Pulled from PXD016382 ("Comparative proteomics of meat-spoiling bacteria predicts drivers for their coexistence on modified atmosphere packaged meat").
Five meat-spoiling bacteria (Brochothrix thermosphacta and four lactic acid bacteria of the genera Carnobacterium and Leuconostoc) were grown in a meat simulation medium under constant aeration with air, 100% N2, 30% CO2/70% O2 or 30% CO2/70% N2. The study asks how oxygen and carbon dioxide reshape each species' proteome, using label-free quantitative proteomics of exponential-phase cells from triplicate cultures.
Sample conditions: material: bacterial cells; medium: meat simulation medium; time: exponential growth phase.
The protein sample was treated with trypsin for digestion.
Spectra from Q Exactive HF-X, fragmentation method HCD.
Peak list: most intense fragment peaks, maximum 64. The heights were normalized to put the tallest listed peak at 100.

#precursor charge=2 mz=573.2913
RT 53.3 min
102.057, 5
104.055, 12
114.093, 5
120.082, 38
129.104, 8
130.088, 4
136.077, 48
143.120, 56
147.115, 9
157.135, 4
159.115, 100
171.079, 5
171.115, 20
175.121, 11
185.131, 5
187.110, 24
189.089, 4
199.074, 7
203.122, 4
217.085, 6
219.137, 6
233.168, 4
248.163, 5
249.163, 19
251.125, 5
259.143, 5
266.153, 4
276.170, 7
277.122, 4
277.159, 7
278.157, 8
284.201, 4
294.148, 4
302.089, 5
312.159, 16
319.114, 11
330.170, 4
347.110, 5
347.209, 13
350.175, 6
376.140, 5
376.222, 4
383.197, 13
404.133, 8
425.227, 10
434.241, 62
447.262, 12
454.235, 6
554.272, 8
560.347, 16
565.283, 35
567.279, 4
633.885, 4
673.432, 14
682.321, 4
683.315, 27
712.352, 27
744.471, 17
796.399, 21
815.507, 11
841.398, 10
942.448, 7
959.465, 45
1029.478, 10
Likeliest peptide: SVYLEEFMK
Posterior probability: 0.99
Alternatives: -
Chemical formula: C53H80N10O16S
Matched intensity: 46%
Neutral mass: 1144.568 Da
Residues the ladder does not order: S1-V2
Identified fragments: 159.115 a2; 136.077 Y immonium; 959.465 y7; 120.082 F immonium; 683.315 y5; 187.110 b2; 796.399 y6; 249.163 int(YL-CO); 104.055 M immonium; 425.227 y3; 147.115 y1; 278.157 y2; 129.104 y1-H2O; 554.272 y4; 942.448 y7-NH3; 277.159 int(YL); 350.175 b3; 102.057 E immonium; 277.122 int(EF); 130.088 y1-NH3
Another precursor seems to contribute: ESLAAILAQTK, 2+, precursor 572.84. Ions: 217.085 b2; 248.163 y2; 330.170 b3; 376.222 y3; 447.262 y4; 560.347 y5; 673.432 y6; 744.471 y7; 815.507 y8